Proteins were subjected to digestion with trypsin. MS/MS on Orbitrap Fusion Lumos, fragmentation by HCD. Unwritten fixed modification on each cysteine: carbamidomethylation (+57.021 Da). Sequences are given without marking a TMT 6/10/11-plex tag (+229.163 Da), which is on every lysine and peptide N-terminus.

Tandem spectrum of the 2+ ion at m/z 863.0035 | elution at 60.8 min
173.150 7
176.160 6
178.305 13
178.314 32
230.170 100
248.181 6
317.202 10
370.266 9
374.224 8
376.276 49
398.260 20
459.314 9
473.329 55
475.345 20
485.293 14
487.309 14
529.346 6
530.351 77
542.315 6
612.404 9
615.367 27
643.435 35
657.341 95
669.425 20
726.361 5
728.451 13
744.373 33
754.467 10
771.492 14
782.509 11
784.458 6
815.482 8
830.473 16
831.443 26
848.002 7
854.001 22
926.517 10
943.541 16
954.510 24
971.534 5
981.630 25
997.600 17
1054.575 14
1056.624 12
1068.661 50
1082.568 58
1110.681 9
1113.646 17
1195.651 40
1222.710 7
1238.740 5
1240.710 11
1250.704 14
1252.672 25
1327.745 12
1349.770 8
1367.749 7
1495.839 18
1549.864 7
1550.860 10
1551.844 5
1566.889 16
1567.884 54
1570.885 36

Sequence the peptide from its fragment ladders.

The precursor, m/z 863.0035 with charge state 2+, has neutral mass 1723.992 Da.

Reading from the C-terminal end, the y series starts at water plus a proton (19.018):
y1 376.276: +357.258 = K(+229.16)
y2 473.329: +97.053 = P
y3 530.351: +57.022 = G
y4 643.435: +113.084 = L/I
y5 771.492: +128.057 = Q
y7 981.630: +210.138 = a gap (could be L/I + P, in either order)
y8 1068.661: +87.031 = S
y10 1240.710: +172.049 = a gap (could be D + G, in either order)
y11 1327.745: +87.035 = S
From the end of the y ladder to the whole peptide (MH+): 397.25 = a gap (could be A + P, after taking off the terminal +229.16, in either order)

b series, reading in from the N-terminus, initial value a proton (1.007):
b2 398.260: +397.253 = a gap (could be A + P, after taking off the terminal +229.16, in either order)
b3 485.293: +87.033 = S
b4 542.315: +57.022 = G
b5 657.341: +115.026 = D
b6 744.373: +87.032 = S
b8 954.510: +210.137 = a gap (could be L/I + P, in either order)
b9 1082.568: +128.058 = Q
b10 1195.651: +113.083 = L/I
b11 1252.672: +57.021 = G
From the end of the b ladder to the whole peptide (MH+, less water): 454.32 = a gap (could be K(+229.16) + P, in either order)

Partial sequence: (397.253 Da)SGDS(210.137 Da)QLGPK. L = Leu or Ile.

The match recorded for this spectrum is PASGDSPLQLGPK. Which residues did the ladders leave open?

397.253 Da is [TMT6plex]-PA, whose residues add up to 397.253.
210.137 Da is PL, whose residues add up to 210.137.
Whole peptide: calculated 1723.987 Da, measured 1723.992.

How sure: 99%
Ion assignments:
230.170 whole tag
657.341 b5
530.351 y3
1082.568 b9
473.329 y2
1068.661 y8
376.276 y1
1195.651 b10
643.435 y4
744.373 b6
981.630 y7
1252.672 b11
954.510 b8
854.001 precursor-H2O²⁺
398.260 b2
1054.575 a9
771.492 y5
485.293 b3
1327.745 y11
1240.710 y10
754.467 y5-NH3
926.517 a8
370.266 a2
1222.710 y10-H2O
542.315 b4
726.361 b6-H2O